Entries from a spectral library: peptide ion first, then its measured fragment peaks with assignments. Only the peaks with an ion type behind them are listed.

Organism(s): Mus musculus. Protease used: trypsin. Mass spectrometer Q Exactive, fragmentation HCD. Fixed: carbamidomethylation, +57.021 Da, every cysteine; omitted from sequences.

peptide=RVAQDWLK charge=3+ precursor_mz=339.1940
  m/z 672.337: 8 [y(5)-17]
  m/z 570.299: 6 [b(5)]
  m/z 561.303: 5 [y(4)]
  m/z 553.271: 5 [b(5)-17]
  m/z 455.273: 3 [b(4)]
  m/z 446.276: 6 [y(3)]
  m/z 327.214: 25 [b(3)]
  m/z 302.113: 10 [internal-DW]
  m/z 299.219: 11 [a(3)]
  m/z 274.118: 6 [internal-DW-28]
  m/z 260.197: 15 [y(2)]
  m/z 256.176: 44 [b(2)]
  m/z 242.186: 3 [y(2)-18]
  m/z 228.182: 25 [a(2)]
  m/z 159.091: 22 [W immonium]
  m/z 147.113: 34 [y(1)]
  m/z 130.086: 20 [y(1)-17]
  m/z 129.102: 100 [y(1)-18]
  m/z 120.081: 22 [b(2)-17^2]
  m/z 112.087: 10 [R-17 immonium]
  m/z 101.071: 13 [Q immonium]
  m/z 88.040: 7 [D immonium]
  m/z 86.097: 36 [L/I immonium]
  m/z 84.081: 27 [K-17 immonium]
  m/z 84.045: 47 [Q-17 immonium]
  m/z 72.081: 47 [V immonium]
Reliability: almost certain

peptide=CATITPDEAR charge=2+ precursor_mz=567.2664
  m/z 973.488: 10 [y(9)]
  m/z 902.457: 67 [y(8)]
  m/z 801.409: 44 [y(7)]
  m/z 688.325: 76 [y(6)]
  m/z 587.278: 80 [y(5)]
  m/z 570.251: 10 [y(5)-17]
  m/z 490.226: 6 [y(4)]
  m/z 428.196: 6 [b(4)-18]
  m/z 413.167: 6 [internal-PDEA]
  m/z 375.199: 36 [y(3)]
  m/z 342.129: 8 [internal-PDE]
  m/z 333.122: 63 [b(3)]
  m/z 315.112: 61 [b(3)-18]
  m/z 246.156: 48 [y(2)]
  m/z 232.075: 54 [b(2)]
  m/z 215.139: 10 [internal-TI]
  m/z 213.087: 9 [internal-PD]
  m/z 204.080: 100 [a(2)]
  m/z 187.144: 15 [internal-TI-28]
  m/z 175.119: 44 [y(1)]
  m/z 173.092: 8 [internal-AT]
  m/z 158.092: 6 [y(1)-17]
  m/z 133.043: 37 [a(1)]
  m/z 102.055: 17 [E immonium]
  m/z 86.097: 88 [L/I immonium]
  m/z 84.045: 19 [E-18 immonium]
Reliability: almost certain